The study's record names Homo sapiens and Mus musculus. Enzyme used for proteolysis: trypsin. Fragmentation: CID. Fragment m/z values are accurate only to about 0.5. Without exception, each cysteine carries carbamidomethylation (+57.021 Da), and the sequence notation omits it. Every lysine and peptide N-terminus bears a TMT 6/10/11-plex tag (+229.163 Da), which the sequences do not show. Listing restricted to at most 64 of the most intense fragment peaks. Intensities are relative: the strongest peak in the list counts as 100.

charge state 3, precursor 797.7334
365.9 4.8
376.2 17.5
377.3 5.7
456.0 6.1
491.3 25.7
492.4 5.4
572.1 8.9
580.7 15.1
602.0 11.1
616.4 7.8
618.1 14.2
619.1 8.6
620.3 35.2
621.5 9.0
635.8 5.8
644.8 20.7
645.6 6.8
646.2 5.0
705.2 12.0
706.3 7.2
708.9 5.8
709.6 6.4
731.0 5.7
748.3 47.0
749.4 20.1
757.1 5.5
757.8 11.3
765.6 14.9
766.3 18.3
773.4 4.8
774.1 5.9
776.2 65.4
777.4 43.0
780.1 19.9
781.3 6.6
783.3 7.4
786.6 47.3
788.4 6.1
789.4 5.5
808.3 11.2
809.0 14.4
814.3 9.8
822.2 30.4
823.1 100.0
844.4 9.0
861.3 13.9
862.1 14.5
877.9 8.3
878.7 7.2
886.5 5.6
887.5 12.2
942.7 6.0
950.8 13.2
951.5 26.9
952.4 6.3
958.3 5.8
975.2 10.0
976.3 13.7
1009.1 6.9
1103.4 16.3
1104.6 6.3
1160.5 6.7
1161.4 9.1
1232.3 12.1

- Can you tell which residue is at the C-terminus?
  That is lysine (K).

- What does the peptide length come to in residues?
  Peptide length = 17 residues.

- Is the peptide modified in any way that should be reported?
  No, there is none to report.

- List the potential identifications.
  CEVSAPTEQGQNLQEDK
Certainty: almost certain

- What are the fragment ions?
  376.2 -> y1; 377.3 -> y1 13C; 491.3 -> y2; 492.4 -> y2 13C; 580.7 -> y8(2+); 616.4 -> b9(2+); 618.1 -> b3; 620.3 -> y3; 621.5 -> y3 13C; 644.8 -> y9(2+) or b10(2+); 705.2 -> b4; 706.3 -> b4 13C; 708.9 -> b11(2+); 709.6 -> y10(2+); 748.3 -> y4; 749.4 -> y4 13C; 766.3 -> b12(2+); 776.2 -> b5; 808.3 -> y12(2+); 822.2 -> b13(2+); 844.4 -> y5-NH3 or y13(2+); 861.3 -> y5; 886.5 -> b14(2+); 887.5 -> y14(2+); 950.8 -> b15(2+); 975.2 -> y6; 1103.4 -> y7 or b8; 1160.5 -> y8

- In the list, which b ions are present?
  b3, b4, b5, b9, b11, b12, b13, b14 and b15.

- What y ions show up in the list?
  y1, y2, y3, y4, y5, y6, y8, y10, y12 and y14.

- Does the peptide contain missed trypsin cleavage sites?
  It has none.

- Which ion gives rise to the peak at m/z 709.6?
  For m/z 709.6, the assignment is y10(2+): the last 10 residues (EQGQNLQEDK), charge 2+.